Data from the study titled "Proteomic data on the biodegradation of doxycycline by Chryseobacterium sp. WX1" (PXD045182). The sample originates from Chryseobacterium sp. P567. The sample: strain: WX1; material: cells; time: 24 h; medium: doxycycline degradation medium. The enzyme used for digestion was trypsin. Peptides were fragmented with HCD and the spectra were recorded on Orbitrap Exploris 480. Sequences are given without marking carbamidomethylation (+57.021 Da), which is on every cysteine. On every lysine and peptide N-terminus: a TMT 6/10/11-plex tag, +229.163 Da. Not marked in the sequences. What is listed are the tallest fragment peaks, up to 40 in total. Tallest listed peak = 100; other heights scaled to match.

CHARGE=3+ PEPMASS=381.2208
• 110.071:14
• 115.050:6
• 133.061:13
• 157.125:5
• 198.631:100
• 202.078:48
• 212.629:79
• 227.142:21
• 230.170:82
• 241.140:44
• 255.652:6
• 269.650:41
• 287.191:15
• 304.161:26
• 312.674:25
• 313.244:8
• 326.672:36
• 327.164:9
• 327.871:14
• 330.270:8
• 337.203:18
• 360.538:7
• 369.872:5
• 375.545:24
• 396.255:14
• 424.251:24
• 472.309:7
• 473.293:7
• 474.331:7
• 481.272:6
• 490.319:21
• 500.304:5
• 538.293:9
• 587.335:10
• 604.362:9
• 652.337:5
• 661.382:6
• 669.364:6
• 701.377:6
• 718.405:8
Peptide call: GHGGNKN (secure)
Calculated monoisotopic mass: 1140.6405 Da; Mass error: +0.0 ppm; Source protein: Small ribosomal subunit protein uS19 (rpsS, A0A0N0IVC5); Measured neutral mass: 1140.641 Da; Termini: one end was not made by the enzyme; Order taken from the database: none
Fragment assignments:
230.170 tag ion
212.629 b2++
241.140 b3++
269.650 b4++
326.672 b5++
375.545 p-NH3+++
424.251 b2
490.319 y2
287.191 b1
396.255 a2
110.071 Imm-H
133.061 y1
587.335 y3-NH3
538.293 b4
604.362 y3
718.405 y5
472.309 y2-H2O
473.293 y2-NH3
701.377 y5-NH3
661.382 y4
115.050 y1-H2O
481.272 b3
652.337 b5